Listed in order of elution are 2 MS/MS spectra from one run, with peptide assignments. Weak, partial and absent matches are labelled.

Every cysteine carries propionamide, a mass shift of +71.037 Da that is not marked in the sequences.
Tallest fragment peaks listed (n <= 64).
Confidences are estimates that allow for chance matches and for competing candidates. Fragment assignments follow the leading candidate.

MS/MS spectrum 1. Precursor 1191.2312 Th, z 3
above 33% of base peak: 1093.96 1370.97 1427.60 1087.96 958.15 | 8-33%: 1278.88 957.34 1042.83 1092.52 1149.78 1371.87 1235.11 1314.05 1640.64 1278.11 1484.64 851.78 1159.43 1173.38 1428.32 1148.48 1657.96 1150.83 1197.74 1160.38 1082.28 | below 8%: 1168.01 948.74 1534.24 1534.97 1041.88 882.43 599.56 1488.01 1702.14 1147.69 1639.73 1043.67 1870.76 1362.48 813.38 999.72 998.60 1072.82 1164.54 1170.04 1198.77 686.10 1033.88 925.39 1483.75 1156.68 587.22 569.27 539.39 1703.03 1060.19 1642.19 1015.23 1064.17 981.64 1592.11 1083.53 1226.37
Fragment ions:
* 882.43 = y9
* 981.64 = y10 +V
* 1197.74 = y12 +SE
* 599.56 = y12++
* 851.78 = y17++
* 957.34 = y19++ +PD
* 1042.83 = y21++ +GL
* 1149.78 = y23++ +DV
* 1278.11 = y26++ +SGL
* 1314.05 = y27++ +A
* 1370.97 = y28++ +N
* 1427.60 = y29++ +I
* 1534.24 = y31++ +TL
* 1093.96 = y33+++ +PN
* 1488.01 = b14
* 1657.96 = b16 +GL
* 998.60 = b9-H2O
* 1087.96 = y33-H2O+++ or y33-NH3+++
* 1198.77 = y12 isotope
Top hit: EYPNTLINASGLDVGLPDGQM(ox)GN(deam)SEVGHTNIGAGR selected as M+1 [about even]; else EYPNTLINASGLDVGLPDGQ(deam)M(ox)GNSEVGHTNIGAGR selected as M+1 [less likely]

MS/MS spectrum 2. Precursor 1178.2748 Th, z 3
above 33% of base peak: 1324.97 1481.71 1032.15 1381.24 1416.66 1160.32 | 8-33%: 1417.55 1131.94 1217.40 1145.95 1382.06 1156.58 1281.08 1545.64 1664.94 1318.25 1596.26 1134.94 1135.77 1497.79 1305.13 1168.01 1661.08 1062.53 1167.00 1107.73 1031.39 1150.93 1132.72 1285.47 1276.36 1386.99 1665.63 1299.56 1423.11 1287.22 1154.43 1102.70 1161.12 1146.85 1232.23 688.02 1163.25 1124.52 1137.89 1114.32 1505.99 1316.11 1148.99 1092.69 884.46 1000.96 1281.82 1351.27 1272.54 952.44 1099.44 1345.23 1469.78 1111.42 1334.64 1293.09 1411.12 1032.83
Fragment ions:
* 952.44 = y18++
* 1031.39 = y20++ +SA
* 1131.94 = y22++ +SI
* 1167.00 = y23++ +A
* 1281.08 = y25++ +Q(deam)V
* 1324.97 = y26++ +S
* 1381.24 = y27++ +I
* 1416.66 = y28++ +A
* 1481.71 = y29++ +E
* 1545.64 = y30++ +Q
* 1596.26 = y31++ +T
* 884.46 = b8
* 1285.47 = b25++
* 1664.94 = b32++
* 1163.25 = b23-H2O++
* 1276.36 = b25-H2O++
* 688.02 = y13++ or y20+++
Top hit: IVETQEAISQ(deam)VASISAGDEEVGKLIAEAM(ox)EIVGK selected as M+1 [about even]

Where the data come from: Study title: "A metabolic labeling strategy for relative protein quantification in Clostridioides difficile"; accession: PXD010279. The material is from Clostridioides difficile 630. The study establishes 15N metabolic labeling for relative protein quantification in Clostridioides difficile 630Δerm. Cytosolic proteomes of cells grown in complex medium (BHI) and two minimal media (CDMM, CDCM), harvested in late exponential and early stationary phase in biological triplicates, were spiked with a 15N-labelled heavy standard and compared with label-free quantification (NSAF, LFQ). Cytosolic protein from sonicated cells, 14N sample mixed 1:1 with 15N heavy standard, SDS-PAGE with 10 gel slices, in-gel trypsin digestion, iRT peptides; nanoLC C18 80 min gradient, LTQ Orbitrap Velos Pro, top-20 DDA. Peptides were generated by digestion with trypsin. The fragmentation method was CID, and the measurements were made on LTQ Orbitrap Velos. Fragment tolerance: 0.5 m/z.